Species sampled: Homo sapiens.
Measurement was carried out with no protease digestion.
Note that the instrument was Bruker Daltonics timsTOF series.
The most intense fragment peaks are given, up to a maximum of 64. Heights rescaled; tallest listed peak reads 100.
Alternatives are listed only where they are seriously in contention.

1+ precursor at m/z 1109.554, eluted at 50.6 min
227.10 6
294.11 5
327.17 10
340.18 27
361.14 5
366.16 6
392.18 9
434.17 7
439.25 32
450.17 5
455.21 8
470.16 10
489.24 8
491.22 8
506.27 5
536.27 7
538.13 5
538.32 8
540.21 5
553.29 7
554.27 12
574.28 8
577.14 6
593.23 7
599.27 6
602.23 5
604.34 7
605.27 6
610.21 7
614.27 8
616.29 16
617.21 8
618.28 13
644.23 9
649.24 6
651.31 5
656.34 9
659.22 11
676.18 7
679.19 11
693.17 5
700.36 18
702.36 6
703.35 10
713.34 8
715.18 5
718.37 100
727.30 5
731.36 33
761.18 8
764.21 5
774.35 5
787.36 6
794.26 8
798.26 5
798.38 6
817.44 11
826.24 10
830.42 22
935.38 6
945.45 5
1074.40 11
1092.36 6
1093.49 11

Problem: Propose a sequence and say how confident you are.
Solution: EYVPEIVNF
Posterior probability: 0.99

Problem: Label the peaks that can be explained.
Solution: 718.37 y6 | 731.36 b6 | 439.25 VPEI internal | 340.18 PEI internal | 830.42 b7 | 700.36 y6-H2O | 618.28 b5 | 817.44 y7 | 392.18 b3 | 489.24 b4 | 713.34 b6-H2O | 553.29 PEIVN internal